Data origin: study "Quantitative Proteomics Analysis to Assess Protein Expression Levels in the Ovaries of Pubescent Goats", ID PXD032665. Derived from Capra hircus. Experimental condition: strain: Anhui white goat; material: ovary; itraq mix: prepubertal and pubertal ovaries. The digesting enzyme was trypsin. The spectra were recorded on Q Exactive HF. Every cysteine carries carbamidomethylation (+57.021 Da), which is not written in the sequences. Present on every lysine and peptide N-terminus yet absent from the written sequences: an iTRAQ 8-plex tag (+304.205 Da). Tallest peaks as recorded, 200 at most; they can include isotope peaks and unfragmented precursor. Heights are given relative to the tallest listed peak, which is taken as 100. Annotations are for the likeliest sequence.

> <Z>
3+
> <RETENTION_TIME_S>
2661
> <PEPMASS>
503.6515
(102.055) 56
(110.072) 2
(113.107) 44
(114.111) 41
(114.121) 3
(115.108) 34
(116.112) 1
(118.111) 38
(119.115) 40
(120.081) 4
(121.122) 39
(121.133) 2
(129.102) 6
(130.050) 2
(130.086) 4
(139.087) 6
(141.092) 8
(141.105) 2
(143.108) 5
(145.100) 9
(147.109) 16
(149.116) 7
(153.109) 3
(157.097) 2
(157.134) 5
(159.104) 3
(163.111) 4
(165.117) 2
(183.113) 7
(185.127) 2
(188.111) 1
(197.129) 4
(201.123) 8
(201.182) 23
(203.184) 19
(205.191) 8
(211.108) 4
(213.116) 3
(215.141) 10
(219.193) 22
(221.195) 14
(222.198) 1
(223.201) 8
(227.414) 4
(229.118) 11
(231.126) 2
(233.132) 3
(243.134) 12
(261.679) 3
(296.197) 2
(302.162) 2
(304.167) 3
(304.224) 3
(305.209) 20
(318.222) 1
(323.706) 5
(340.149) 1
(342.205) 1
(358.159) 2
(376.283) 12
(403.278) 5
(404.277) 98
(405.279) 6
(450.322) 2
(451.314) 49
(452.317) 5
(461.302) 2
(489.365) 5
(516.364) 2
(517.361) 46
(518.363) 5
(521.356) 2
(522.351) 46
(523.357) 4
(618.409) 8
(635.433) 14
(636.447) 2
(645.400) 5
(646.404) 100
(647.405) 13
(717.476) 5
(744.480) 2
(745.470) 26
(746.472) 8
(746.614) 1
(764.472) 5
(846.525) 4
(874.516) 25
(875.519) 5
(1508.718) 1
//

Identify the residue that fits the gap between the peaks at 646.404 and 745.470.
The gap is 99.066, which matches valine (V), residue mass 99.068.

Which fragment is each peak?
| m/z | ion |
|---|---|
| 646.404 | b3+ |
| 404.277 | b1+ |
| 102.055 | immonium E |
| 451.314 | y1+ |
| 517.361 | b2+ |
| 522.351 | y2+ |
| 113.107 | reporter ion |
| 114.111 | reporter ion |
| 119.115 | reporter ion |
| 121.122 | reporter ion |
| 118.111 | reporter ion |
| 115.108 | reporter ion |
| 745.470 | b4+ |
| 874.516 | b5+ |
| 305.209 | cleaved tag |
| 635.433 | y3+ |
| 647.405 | b3+ isotope |
| 243.134 | internal IE |
| 376.283 | a1+ |
| 229.118 | internal EV |
| 618.409 | a3+ |
| 201.123 | internal EV-CO |
| 746.472 | b4+ isotope |
| 405.279 | b1+ isotope |
| 452.317 | y1+ isotope |
| 157.134 | internal LA-CO |
| 875.519 | b5+ isotope |
| 717.476 | a4+ |
| 489.365 | a2+ |
| 764.472 | y4+ |
| 518.363 | b2+ isotope |
| 211.108 | internal EV-H2O |
| 523.357 | y2+ isotope |
| 846.525 | y5-NH3+ |
| 261.679 | y2++ |
| 114.121 | reporter ion |
| 358.159 | internal EVE |
| 185.127 | internal LA |
| 116.112 | reporter ion |
| 340.149 | internal EVE-H2O |
| 318.222 | y3++ |

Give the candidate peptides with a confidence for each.
VIEVELAK
Probability correct: 0.99

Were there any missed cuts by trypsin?
None.

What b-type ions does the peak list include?
b1, b2, b3, b4 and b5.

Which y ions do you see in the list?
y1, y2, y3 and y4.